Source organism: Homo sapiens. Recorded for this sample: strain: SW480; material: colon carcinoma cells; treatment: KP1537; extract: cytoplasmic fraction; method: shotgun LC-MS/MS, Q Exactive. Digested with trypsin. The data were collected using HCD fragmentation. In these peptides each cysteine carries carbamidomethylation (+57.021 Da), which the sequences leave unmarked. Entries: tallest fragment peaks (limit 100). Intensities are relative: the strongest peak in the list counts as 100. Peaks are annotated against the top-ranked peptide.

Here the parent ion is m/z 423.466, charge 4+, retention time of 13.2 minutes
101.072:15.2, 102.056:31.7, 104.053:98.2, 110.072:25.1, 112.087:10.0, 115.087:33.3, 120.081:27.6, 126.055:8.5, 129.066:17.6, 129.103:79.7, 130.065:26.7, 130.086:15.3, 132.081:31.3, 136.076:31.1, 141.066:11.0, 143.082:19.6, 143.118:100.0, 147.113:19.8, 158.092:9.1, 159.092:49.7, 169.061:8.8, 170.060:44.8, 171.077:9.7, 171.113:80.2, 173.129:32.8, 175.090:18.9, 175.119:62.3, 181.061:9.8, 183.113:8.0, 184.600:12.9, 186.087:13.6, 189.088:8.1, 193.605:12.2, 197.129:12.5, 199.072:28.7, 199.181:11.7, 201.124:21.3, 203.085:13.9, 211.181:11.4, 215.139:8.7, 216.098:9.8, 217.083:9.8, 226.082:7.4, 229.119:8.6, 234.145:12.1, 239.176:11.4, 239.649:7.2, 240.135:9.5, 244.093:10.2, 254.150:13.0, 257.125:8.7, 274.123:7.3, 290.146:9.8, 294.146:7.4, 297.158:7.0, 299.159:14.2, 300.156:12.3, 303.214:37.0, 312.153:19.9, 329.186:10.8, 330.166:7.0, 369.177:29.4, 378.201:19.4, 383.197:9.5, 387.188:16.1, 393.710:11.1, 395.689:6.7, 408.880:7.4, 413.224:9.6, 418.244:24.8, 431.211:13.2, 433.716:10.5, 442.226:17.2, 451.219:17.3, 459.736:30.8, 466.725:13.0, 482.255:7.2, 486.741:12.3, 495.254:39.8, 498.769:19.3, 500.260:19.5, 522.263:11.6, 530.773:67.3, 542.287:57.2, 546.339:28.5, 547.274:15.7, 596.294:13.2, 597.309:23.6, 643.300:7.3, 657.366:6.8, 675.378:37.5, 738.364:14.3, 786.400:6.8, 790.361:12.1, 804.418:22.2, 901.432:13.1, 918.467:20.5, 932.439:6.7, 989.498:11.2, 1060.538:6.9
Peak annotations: 147.113 is y1, 303.214 is y2, 418.244 is y3, 546.339 is y4, 675.378 is y5, 804.418 is y6, 918.467 is y7, 459.736 is y7²⁺, 989.498 is y8, 495.254 is y8²⁺, 1060.538 is y9, 530.773 is y9²⁺, 596.294 is y10²⁺, 171.113 is b2, 300.156 is b3, 387.188 is b4, 129.103 is y1-H2O, 130.086 is y1-NH3, 657.366 is y5-H2O, 329.186 is y5-H2O²⁺, 393.710 is y6-H2O²⁺, 901.432 is y7-NH3, 451.219 is y7-NH3²⁺, 486.741 is y8-NH3²⁺, 522.263 is y9-NH3²⁺, 369.177 is b4-H2O, 143.118 is a2, 257.125 is AAN internal, 274.123 is MAA internal, 330.166 is ESL internal, 102.056 is imm. E, 104.053 is imm. M, 112.087 is imm. R-NH3
Plausible peptides:
- AVESLMAANEEKDRK, 99%
Mods: none | Elemental formula: C69H119N21O26S | Intensity explained: 46% | Taxon: Homo sapiens | Precursor neutral mass: 1689.835 Da